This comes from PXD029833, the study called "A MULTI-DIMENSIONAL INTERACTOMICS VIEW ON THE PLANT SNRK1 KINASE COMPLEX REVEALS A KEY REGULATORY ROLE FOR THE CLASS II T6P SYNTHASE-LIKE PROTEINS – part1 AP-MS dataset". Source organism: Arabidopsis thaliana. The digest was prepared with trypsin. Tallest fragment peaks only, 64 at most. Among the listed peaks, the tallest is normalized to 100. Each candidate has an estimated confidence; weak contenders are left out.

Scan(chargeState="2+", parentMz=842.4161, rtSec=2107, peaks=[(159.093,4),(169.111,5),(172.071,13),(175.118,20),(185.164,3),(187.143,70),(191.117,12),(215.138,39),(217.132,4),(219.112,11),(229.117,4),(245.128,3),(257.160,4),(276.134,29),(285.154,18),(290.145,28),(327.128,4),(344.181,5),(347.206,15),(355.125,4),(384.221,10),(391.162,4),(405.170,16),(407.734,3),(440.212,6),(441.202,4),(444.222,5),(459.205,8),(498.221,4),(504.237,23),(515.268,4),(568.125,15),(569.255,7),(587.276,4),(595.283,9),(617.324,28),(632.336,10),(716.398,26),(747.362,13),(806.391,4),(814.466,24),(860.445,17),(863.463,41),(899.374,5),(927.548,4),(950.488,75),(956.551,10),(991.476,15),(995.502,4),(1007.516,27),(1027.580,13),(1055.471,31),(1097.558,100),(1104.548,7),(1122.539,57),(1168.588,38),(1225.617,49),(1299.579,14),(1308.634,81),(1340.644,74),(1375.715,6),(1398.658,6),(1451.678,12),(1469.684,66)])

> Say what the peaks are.
175.118 = y1 +R, 290.145 = y2 +D, 405.170 = y3 +D, 504.237 = y4 +V, 617.324 = y5 +I, 716.398 = y6 +V, 863.463 = y7 +F, 950.488 = y8 +S, 1097.558 = y9 +F, 1168.588 = y10 +A, 1225.617 = y11 +G, 1340.644 = y12 +D, 1469.684 = y13 +E, 215.138 = b2 +TL, 344.181 = b3 +E, 459.205 = b4 +D, 1451.678 = y13-H2O, 441.202 = b4-H2O, 498.221 = b5-H2O, 569.255 = b6-H2O, 187.143 = a2, 191.117 = int(AF-CO), 219.112 = int(AF), 276.134 = int(GAF), 391.162 = int(DGAF)

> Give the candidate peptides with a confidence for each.
TLEDGAFSFVIVDDR, 0.99

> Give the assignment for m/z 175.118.
The identity of the m/z 175.118 peak is y1: the last residue (R), charge 1+.

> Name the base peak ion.
Peak m/z 1097.558 -> y9: the last 9 residues (FSFVIVDDR), charge 1+.

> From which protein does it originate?
(thale cress) hypothetical protein (At5g62760, A0A654GDK5), residues 369 to 383 (other genes whose proteins hold it: 1).

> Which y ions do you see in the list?
y1, y2, y3, y4, y5, y6, y7, y8, y9, y10, y11, y12 and y13.